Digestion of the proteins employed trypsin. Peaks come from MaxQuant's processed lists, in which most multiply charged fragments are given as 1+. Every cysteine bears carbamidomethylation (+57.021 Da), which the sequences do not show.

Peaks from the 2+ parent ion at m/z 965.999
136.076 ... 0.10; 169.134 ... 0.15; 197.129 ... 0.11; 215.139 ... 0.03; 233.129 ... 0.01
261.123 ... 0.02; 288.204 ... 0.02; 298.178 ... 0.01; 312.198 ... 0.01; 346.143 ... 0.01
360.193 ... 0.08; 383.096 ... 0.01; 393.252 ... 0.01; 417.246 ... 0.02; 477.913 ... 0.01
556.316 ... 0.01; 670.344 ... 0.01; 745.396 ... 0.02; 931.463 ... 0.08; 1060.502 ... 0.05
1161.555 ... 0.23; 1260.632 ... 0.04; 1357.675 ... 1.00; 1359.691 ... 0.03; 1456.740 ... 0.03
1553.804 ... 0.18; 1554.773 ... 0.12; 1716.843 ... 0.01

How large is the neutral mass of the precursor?
It comes to 1929.983 Da, via (m/z − 1.00728) × 2.

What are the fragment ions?
| m/z | ion |
|---|---|
| 288.204 | y2 +LR |
| 417.246 | y3 +E |
| 745.396 | y6 +NVD |
| 931.463 | y7 +W |
| 1060.502 | y8 +E |
| 1161.555 | y9 +T |
| 1260.632 | y10 +V |
| 1357.675 | y11 +P |
| 1456.740 | y12 +V |
| 1553.804 | y13 +P |
| 1716.843 | y14 +Y |
| 215.139 | b2 +LT |
| 670.344 | y11-H2O(2+) |
| 197.129 | b2-H2O |
| 360.193 | b3-H2O |
| 556.316 | b5-H2O |
| 233.129 | int. YP-CO |
| 261.123 | int. YP |
| 298.178 | int. PVT |
| 393.252 | int. PVPV |
| 136.076 | Y immonium |

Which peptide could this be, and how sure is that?
  LTYPVPVTEWNVDELR - very high, 99%

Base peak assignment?
The peak at m/z 1357.675 is the ion y11, which here means the last 11 residues (PVTEWNVDELR), charge 1+.